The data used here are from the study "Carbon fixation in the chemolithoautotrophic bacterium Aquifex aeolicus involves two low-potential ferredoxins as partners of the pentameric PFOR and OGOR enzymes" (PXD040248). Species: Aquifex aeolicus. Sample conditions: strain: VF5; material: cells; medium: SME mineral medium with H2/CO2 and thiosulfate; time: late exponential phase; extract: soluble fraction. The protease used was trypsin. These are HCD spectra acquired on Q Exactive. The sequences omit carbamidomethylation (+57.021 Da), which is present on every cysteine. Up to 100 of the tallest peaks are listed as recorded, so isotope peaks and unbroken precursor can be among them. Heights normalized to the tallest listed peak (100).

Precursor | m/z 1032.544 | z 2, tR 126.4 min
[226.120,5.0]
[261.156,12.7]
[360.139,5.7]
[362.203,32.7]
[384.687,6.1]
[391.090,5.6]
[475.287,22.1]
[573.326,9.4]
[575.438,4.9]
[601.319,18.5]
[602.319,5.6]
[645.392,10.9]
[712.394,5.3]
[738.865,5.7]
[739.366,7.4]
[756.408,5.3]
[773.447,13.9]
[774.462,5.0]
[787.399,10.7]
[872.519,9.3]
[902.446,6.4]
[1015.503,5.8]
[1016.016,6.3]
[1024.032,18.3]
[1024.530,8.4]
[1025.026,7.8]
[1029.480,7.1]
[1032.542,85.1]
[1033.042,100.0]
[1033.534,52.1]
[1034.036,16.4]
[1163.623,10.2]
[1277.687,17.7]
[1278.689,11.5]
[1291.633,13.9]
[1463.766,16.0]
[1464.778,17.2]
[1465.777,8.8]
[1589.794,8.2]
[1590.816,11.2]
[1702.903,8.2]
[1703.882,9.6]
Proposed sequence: KTEEIWNQYVQGIITNK
Probability correct: 99%
Calculated monoisotopic mass: 2063.0688 Da | Backbone bonds with an ion: 9 of 16 | Source protein: DNA-directed RNA polymerase subunit beta' (rpoC, O67763) | Position in protein: 776-792 | Precursor neutral mass: 2063.073 Da
Fragment ions:
y2	261.156
int. TEE	360.139
y3	362.203
y4	475.287
y10-H2O^2	573.326
b5	601.319
b5 isotope	602.319
y6	645.392
b12^2	738.865
b12^2 isotope	739.366
y7	773.447
b6	787.399
y8	872.519
precursor-NH3^2	1024.032
precursor-NH3^2 isotope	1024.530
precursor-NH3^2 2nd isotope	1025.026
precursor^2	1032.542
precursor^2 isotope	1033.042
y11	1277.687
y11 isotope	1278.689
b10	1291.633
y12	1463.766
y12 isotope	1464.778
y12 2nd isotope	1465.777
b13	1589.794